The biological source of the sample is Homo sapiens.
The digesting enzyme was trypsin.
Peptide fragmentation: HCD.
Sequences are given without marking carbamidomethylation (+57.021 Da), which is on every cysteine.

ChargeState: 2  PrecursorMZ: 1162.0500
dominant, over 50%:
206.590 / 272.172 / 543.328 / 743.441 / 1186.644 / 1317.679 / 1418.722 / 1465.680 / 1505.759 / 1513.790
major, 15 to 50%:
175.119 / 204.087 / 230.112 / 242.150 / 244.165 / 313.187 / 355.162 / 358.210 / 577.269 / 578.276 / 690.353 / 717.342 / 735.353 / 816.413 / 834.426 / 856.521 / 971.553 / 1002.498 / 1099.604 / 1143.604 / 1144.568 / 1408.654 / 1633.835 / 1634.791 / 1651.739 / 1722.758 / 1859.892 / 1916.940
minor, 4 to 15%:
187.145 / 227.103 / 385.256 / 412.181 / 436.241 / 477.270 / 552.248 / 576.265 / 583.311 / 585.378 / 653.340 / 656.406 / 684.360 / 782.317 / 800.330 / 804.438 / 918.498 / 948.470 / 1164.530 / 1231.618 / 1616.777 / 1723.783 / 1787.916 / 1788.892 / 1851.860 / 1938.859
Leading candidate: TSMSGPEQSTMSQDISIGTIPR
ID confidence: secure, 99%
Precursor mass error: +1.0 ppm
Share of listed intensity explained: 47%
Cleavages seen: 17 of 21
From protein: Mucin-16 (MUC16, Q8WXI7)
Order not fixed by the main ion series: T1-M3, P6-E7, G18-T19
Ion assignments: y1 at 175.119, PE internal at 227.103, y2 at 272.172, PEQ internal at 355.162, y3 at 385.256, GPEQ internal at 412.181, y5 at 543.328, y6 at 656.406, y7 at 743.441, b8-H2O at 800.330, y8 at 856.521, y9 at 971.553, y19^2 at 1002.498, y10 at 1099.604, y11 at 1186.644, y12 at 1317.679, y13 at 1418.722, y14 at 1505.759, y15-NH3 at 1616.777, y15 at 1633.835, y17 at 1859.892, y18 at 1916.940, b19 at 1938.859